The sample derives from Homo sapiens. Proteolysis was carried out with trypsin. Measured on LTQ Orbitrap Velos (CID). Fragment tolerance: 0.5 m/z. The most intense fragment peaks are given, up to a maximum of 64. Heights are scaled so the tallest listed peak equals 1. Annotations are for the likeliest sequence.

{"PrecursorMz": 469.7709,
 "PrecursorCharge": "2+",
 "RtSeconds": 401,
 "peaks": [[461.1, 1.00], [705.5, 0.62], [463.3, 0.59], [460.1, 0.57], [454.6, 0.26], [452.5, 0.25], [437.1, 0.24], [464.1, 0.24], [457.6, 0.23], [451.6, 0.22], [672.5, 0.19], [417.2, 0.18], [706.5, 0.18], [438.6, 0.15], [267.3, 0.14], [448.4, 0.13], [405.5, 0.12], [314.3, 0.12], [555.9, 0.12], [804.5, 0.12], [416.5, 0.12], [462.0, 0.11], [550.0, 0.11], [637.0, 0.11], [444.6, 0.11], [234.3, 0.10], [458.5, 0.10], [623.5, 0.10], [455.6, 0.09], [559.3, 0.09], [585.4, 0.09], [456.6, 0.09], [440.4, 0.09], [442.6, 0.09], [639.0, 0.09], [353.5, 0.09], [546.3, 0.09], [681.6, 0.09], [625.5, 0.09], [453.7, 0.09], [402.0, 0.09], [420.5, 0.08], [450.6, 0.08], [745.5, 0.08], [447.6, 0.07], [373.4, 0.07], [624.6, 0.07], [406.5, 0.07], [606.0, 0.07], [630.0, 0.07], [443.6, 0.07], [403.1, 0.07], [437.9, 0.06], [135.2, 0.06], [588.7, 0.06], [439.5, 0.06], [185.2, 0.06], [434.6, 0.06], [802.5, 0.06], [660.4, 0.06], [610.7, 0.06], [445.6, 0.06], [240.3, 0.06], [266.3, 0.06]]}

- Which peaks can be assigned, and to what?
  267.3 → y2 +NK[Label:13C(6)]
240.3 → y4++ +PD
705.5 → y6 +PE
353.5 → y6++
804.5 → y7 +V
234.3 → b2 +K[Label:13C(6)]V
672.5 → b6
135.2 → y1-H2O
314.3 → b3-NH3
461.1 → precursor-H2O++
706.5 → y6 isotope

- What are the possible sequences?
  1. K[Label:13C(6)]VPEPDNK[Label:13C(6)]	90%

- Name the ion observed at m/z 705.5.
  m/z 705.5 = y6; the last 6 residues (PEPDNK), charge 1+.

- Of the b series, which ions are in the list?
  b2 and b6.

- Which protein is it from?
  DNA topoisomerase 1 (TOP1, P11387), residues 184 to 191.

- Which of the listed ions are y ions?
  y2, y4, y6 and y7.